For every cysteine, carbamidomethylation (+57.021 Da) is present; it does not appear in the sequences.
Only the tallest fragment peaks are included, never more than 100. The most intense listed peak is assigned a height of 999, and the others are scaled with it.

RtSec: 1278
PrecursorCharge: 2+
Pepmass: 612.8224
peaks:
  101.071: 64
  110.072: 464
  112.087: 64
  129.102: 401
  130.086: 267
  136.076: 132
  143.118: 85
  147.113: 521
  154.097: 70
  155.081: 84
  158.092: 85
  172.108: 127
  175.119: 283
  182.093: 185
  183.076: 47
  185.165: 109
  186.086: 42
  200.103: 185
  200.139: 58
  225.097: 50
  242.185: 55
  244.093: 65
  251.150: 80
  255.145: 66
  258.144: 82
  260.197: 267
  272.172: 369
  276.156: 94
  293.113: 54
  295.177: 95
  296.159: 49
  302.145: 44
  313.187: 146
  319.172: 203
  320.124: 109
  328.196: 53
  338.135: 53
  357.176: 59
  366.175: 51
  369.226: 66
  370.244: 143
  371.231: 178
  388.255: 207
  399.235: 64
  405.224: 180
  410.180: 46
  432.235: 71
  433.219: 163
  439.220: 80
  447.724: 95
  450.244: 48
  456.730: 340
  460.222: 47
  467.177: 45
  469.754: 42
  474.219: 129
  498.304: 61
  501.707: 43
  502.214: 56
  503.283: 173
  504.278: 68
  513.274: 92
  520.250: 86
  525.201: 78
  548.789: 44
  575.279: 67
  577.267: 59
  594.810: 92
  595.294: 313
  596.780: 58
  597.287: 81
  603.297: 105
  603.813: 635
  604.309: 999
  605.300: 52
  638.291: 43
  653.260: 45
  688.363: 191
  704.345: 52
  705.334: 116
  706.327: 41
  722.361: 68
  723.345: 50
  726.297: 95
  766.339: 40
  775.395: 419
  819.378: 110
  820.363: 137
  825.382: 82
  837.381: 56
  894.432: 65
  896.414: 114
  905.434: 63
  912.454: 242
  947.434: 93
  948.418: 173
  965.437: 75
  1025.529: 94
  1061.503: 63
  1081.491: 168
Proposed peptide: QALHSGQN[Deamidated]QLK
Match confidence: confident, 99%
Elemental formula: C51H85N17O18
Error: +3.6 ppm
Share of listed intensity explained: 66%
Cleavages seen: 9 of 10
Taxon: Homo sapiens
Neutral mass: 1223.630 Da
Interpreted peaks: a1 = 101.071 | H immonium = 110.072 | y1-H2O = 129.102 | y1-NH3 = 130.086 | y1 = 147.113 | int(GQ-CO) = 158.092 | a2 = 172.108 | b2-H2O = 182.093 | b2-NH3 = 183.076 | int(GQ) = 186.086 | b2 = 200.103 | int(HS) = 225.097 | y2-H2O = 242.185 | int(QN[Deamidated]) = 244.093 | int(LH) = 251.150 | y2 = 260.197 | b3-H2O = 295.177 | b3-NH3 = 296.159 | b3 = 313.187 | int(N[Deamidated]QL) = 357.176 | y3-H2O = 370.244 | y3-NH3 = 371.231 | y3 = 388.255 | int(HSGQ) = 410.180 | b4-H2O = 432.235 | b4-NH3 = 433.219 | y8-H2O++ = 447.724 | b4 = 450.244 | y8++ = 456.730 | b9-H2O++ = 474.219 | y4 = 503.283 | y9++ = 513.274 | b5-NH3 = 520.250 | y10++ = 548.789 | b6-NH3 = 577.267 | prec-H2O++ = 603.813 | prec-NH3++ = 604.309 | y6 = 688.363 | b7-H2O = 704.345 | b7-NH3 = 705.334 | b7 = 722.361 | y7 = 775.395 | b8-H2O = 819.378 | b8-NH3 = 820.363 | b8 = 837.381 | y8 = 912.454 | b9-H2O = 947.434 | b9-NH3 = 948.418 | b9 = 965.437 | y9 = 1025.529 | b10-NH3 = 1061.503

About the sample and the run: Sample organism: Homo sapiens. Sample details: material: colorectal tissue, microdissected cells (FFPE); clinical group: adenoma. Proteins were subjected to digestion with trypsin. Fragmentation type: HCD.